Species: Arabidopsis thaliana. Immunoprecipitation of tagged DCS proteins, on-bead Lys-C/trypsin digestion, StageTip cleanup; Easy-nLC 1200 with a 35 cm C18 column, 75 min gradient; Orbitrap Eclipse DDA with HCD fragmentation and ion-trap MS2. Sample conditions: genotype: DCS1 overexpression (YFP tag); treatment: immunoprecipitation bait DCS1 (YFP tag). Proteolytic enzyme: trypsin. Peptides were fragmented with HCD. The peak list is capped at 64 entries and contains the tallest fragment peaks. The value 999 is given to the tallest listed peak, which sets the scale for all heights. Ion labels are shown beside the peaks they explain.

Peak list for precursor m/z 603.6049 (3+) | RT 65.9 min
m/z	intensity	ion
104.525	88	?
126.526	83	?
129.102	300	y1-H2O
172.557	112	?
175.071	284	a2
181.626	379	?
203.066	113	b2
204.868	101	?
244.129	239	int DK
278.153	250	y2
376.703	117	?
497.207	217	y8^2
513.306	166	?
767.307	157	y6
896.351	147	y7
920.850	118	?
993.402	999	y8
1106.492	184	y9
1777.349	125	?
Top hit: DSTGVDKLPEEMNDMK
Probability correct: 0.90
Chemical formula: C73H121N19O30S2; Monoisotopic mass: 1807.7968 Da; Precursor error: -2.2 ppm; Matched intensity: 69%; Backbone bonds with an ion: 6 of 15; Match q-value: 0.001; Order not fixed by the main ion series: D1-S2, T3-K7, E11-D14, M15-K16